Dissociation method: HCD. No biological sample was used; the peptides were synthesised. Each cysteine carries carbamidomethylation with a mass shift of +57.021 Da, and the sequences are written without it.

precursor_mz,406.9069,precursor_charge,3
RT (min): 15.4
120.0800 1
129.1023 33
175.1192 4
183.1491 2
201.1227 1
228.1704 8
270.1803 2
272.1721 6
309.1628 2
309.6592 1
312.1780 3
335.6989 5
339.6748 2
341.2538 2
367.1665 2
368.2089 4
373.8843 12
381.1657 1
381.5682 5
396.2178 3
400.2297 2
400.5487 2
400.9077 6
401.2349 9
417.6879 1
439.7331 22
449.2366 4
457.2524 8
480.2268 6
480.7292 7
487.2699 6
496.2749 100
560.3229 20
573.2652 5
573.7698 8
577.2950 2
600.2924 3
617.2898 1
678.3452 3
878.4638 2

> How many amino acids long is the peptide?
A total of 10 residues.

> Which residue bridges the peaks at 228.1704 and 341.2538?
gap=113.0834; residue=leucine or isoleucine (L/I); residue mass=113.0841

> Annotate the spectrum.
{"175.12": "y1", "201.12": "IS internal", "228.17": "b2", "312.18": "y2", "339.67": "y5²⁺", "341.25": "b3", "373.88": "y9³⁺", "396.22": "y6²⁺", "400.91": "precursor-H2O³⁺", "401.23": "precursor-NH3³⁺", "439.73": "y7²⁺", "449.24": "y3", "487.27": "y8-H2O²⁺", "496.27": "y8²⁺", "560.32": "y9²⁺", "577.30": "y4", "678.35": "y5", "878.46": "y7"}

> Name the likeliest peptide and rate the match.
VKISLTQHHR (high, 99%)